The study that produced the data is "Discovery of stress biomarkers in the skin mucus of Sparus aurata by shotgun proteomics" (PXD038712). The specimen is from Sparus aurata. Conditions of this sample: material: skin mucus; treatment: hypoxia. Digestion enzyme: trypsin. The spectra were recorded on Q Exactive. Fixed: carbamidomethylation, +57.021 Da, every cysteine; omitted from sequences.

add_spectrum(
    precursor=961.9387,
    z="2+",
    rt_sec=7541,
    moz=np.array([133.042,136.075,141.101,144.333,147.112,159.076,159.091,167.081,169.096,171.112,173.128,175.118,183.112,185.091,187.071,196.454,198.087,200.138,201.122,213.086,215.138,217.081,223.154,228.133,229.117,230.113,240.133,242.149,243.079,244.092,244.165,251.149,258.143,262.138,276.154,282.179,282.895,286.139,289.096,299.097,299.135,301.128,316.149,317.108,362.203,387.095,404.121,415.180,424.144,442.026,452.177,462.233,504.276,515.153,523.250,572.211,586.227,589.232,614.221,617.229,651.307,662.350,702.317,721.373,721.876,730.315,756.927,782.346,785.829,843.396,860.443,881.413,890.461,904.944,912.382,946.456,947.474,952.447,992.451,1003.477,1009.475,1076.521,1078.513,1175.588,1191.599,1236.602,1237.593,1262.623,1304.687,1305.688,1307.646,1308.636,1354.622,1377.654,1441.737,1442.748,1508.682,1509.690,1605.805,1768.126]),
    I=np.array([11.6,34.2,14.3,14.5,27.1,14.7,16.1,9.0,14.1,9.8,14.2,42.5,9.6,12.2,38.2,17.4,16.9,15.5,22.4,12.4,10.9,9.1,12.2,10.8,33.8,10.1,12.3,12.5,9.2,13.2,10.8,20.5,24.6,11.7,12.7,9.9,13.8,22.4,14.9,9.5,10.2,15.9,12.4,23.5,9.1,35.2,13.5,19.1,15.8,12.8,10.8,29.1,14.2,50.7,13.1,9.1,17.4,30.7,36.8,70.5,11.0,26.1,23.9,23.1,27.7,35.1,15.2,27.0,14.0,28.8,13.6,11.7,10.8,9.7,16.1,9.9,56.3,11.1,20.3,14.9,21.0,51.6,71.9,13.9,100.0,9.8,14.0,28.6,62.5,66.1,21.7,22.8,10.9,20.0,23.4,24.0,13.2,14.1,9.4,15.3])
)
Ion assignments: 1076.52 (y9), 187.07 (b2), 462.23 (y3), 1262.62 (y11), 147.11 (y1), 662.35 (y5), 258.14 (a3), 286.14 (b3), 1377.65 (y12), 415.18 (b4), 159.09 (Imm-W), 159.08 (a2), 1509.69 (y13 iso1), 1175.59 (y10), 1508.68 (y13), 276.15 (y2), 890.46 (y7)
First choice: GEVEMDSVGEEVSLWEK, 99%
Modifications: none; Molecular formula: C82H127N19O32S; Theoretical neutral mass: 1921.8615 Da; Mass error: +0.7 ppm; Explained intensity: 18%; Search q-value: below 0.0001; Source protein: Synaptotagmin-like protein 4 (SYTL4, A0A671W341); Location: 670-686; Organism: Sparus aurata; Precursor neutral mass: 1921.863 Da